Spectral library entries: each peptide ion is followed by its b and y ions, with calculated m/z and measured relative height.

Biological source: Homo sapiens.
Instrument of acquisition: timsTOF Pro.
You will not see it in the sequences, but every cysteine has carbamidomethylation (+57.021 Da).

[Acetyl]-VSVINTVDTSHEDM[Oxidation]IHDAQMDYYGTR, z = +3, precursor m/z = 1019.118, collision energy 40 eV
* 229.118 (624) "b(2)"
* 441.271 (1000) "b(4)"
* 555.314 (400) "b(5)"
* 656.361 (184) "b(6)"
* 659.315 (332) "y(5)"
* 678.786 (420) "y(11)^2"
* 774.342 (220) "y(6)"
* 850.396 (224) "b(15)^2"
* 905.382 (52) "y(7)"
* 971.504 (184) "b(9)"
* 1042.925 (236) "y(17)^2"
* 1093.449 (364) "y(18)^2"
* 1104.478 (192) "y(9)"
* 1150.963 (324) "y(19)^2"
* 1200.497 (304) "y(20)^2"
* 1219.505 (124) "y(10)"
* 1308.042 (356) "y(22)^2"

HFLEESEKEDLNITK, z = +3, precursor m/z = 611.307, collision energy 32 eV
* 248.160 (484) "y(2)"
* 285.135 (969) "b(2)"
* 361.245 (609) "y(3)"
* 475.287 (260) "y(4)"
* 480.772 (469) "y(8)^2"
* 527.261 (370) "b(4)"
* 565.262 (427) "b(9)^2"
* 588.372 (167) "y(5)"
* 588.809 (99) "y(10)^2"
* 622.775 (1000) "b(10)^2"
* 653.330 (682) "y(11)^2"
* 656.304 (531) "b(5)"
* 679.317 (797) "b(11)^2"
* 703.398 (542) "y(6)"
* 717.852 (505) "y(12)^2"
* 736.339 (484) "b(12)^2"
* 743.336 (453) "b(6)"
* 774.394 (318) "y(13)^2"
* 792.881 (547) "b(13)^2"
* 832.441 (328) "y(7)"
* 843.404 (167) "b(14)^2"
* 872.378 (422) "b(7)"
* 960.536 (396) "y(8)"

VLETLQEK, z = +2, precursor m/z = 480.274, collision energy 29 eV
* 213.160 (569) "b(2)"
* 276.155 (398) "y(2)"
* 342.202 (190) "b(3)"
* 404.214 (227) "y(3)"
* 517.298 (349) "y(4)"
* 618.346 (334) "y(5)"
* 747.388 (1000) "y(6)"
* 860.472 (666) "y(7)"

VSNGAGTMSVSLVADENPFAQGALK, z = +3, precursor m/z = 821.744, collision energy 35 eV
* 301.151 (444) "b(3)"
* 331.234 (417) "y(3)"
* 388.255 (548) "y(4)"
* 416.240 (656) "y(8)^2"
* 429.209 (332) "b(5)"
* 473.261 (425) "y(9)^2"
* 516.314 (552) "y(5)"
* 587.351 (448) "y(6)"
* 718.319 (232) "b(8)"
* 734.420 (313) "y(7)"
* 736.891 (421) "y(14)^2"
* 780.407 (417) "y(15)^2"
* 805.351 (332) "b(9)"
* 831.472 (1000) "y(8)"
* 873.457 (104) "y(17)^2"
* 904.419 (378) "b(10)"
* 945.515 (440) "y(9)"
* 991.451 (537) "b(11)"
* 1018.012 (544) "y(20)^2"
* 1074.558 (135) "y(10)"
* 1104.535 (100) "b(12)"
* 1189.585 (85) "y(11)"
* 1203.604 (116) "b(13)"
* 1260.622 (328) "y(12)"
* 1559.806 (259) "y(15)"
* 1632.753 (506) "b(17)"

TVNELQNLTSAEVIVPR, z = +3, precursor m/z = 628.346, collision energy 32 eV
* 371.240 (537) "y(3)"
* 484.324 (349) "y(4)"
* 557.293 (362) "b(5)"
* 583.393 (181) "y(5)"
* 685.352 (383) "b(6)"
* 712.435 (510) "y(6)"
* 783.472 (409) "y(7)"
* 799.394 (1000) "b(7)"
* 870.504 (638) "y(8)"
* 891.491 (510) "y(16)^2"
* 971.552 (376) "y(9)"
* 1013.526 (335) "b(9)"

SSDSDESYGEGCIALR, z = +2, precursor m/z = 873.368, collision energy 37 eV
* 472.324 (609) "y(4)"
* 492.157 (1000) "b(5)"
* 621.200 (826) "b(6)"
* 632.355 (487) "y(5)"
* 689.376 (513) "y(6)"
* 708.232 (504) "b(7)"
* 818.419 (792) "y(7)"
* 871.295 (574) "b(8)"
* 875.440 (469) "y(8)"
* 1038.504 (661) "y(9)"
* 1057.359 (626) "b(10)"
* 1125.536 (748) "y(10)"
* 1254.578 (530) "y(11)"
* 1274.411 (513) "b(12)"
* 1369.605 (504) "y(12)"
* 1571.664 (591) "y(14)"

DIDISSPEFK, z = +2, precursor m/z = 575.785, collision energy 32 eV
* 344.145 (738) "b(3)"
* 520.277 (533) "y(4)"
* 607.309 (1000) "y(5)"
* 694.341 (385) "y(6)"
* 807.425 (282) "y(7)"
* 922.452 (523) "y(8)"

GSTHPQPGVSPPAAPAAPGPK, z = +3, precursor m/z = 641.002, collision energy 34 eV
* 301.187 (897) "y(3)"
* 319.187 (1000) "y(7)^2"
* 383.167 (583) "b(4)"
* 398.240 (740) "y(4)"
* 469.277 (590) "y(5)"
* 474.730 (937) "b(10)^2"
* 487.277 (827) "y(11)^2"
* 523.257 (842) "b(11)^2"
* 540.314 (827) "y(6)"
* 608.279 (417) "b(6)"
* 637.367 (968) "y(7)"
* 642.820 (189) "b(14)^2"
* 705.331 (331) "b(7)"
* 708.404 (874) "y(8)"
* 762.353 (748) "b(8)"
* 779.441 (244) "y(9)"
* 861.421 (882) "b(9)"
* 876.494 (819) "y(10)"
* 948.453 (653) "b(10)"
* 973.547 (346) "y(11)"

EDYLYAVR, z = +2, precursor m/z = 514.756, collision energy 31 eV
* 245.077 (280) "b(2)"
* 345.224 (470) "y(3)"
* 408.140 (325) "b(3)"
* 508.288 (1000) "y(4)"
* 621.372 (664) "y(5)"
* 784.435 (563) "y(6)"
* 899.462 (146) "y(7)"

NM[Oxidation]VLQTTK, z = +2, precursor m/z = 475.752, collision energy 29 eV
* 248.160 (570) "y(2)"
* 262.086 (555) "b(2)"
* 349.208 (298) "y(3)"
* 361.154 (427) "b(3)"
* 474.238 (317) "b(4)"
* 477.267 (615) "y(4)"
* 590.351 (913) "y(5)"
* 689.419 (1000) "y(6)"
* 836.455 (72) "y(7)"

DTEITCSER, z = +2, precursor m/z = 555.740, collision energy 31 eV
* 217.082 (65) "b(2)"
* 304.162 (66) "y(2)"
* 346.124 (79) "b(3)"
* 391.194 (55) "y(3)"
* 459.209 (50) "b(4)"
* 551.224 (188) "y(4)"
* 560.256 (40) "b(5)"
* 652.272 (1000) "y(5)"
* 720.287 (68) "b(6)"
* 765.356 (279) "y(6)"
* 894.399 (342) "y(7)"
* 995.446 (49) "y(8)"

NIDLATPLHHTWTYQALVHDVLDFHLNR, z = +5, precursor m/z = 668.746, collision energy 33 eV
* 539.305 (362) "y(4)"
* 628.330 (441) "b(6)"
* 633.323 (1000) "y(10)^2"
* 686.373 (362) "y(5)"
* 774.918 (553) "y(13)^2"
* 801.400 (378) "y(6)"
* 914.484 (239) "y(7)"
* 971.003 (526) "y(16)^2"
* 988.505 (601) "b(17)^2"
* 1013.553 (356) "y(8)"
* 1128.580 (718) "y(9)"
* 1183.095 (500) "y(19)^2"
* 1265.639 (266) "y(10)"
* 1548.828 (399) "y(13)"

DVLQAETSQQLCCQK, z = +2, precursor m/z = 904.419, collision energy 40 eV
* 215.103 (1000) "b(2)"
* 275.171 (238) "y(2)"
* 328.187 (271) "b(3)"
* 435.202 (365) "y(3)"
* 456.245 (435) "b(4)"
* 527.282 (547) "b(5)"
* 595.233 (580) "y(4)"
* 656.325 (780) "b(6)"
* 708.317 (439) "y(5)"
* 757.373 (402) "b(7)"
* 836.375 (388) "y(6)"
* 844.405 (154) "b(8)"
* 964.434 (243) "y(7)"
* 972.463 (252) "b(9)"
* 1051.466 (776) "y(8)"
* 1100.522 (285) "b(10)"
* 1152.514 (580) "y(9)"
* 1281.556 (547) "y(10)"
* 1352.593 (351) "y(11)"
* 1373.637 (65) "b(12)"

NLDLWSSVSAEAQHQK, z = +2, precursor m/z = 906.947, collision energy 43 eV
* 540.289 (626) "y(4)"
* 611.326 (650) "y(5)"
* 740.369 (488) "y(6)"
* 898.438 (423) "y(8)"
* 1084.538 (691) "y(10)"
* 1202.569 (756) "b(11)"
* 1273.606 (1000) "b(12)"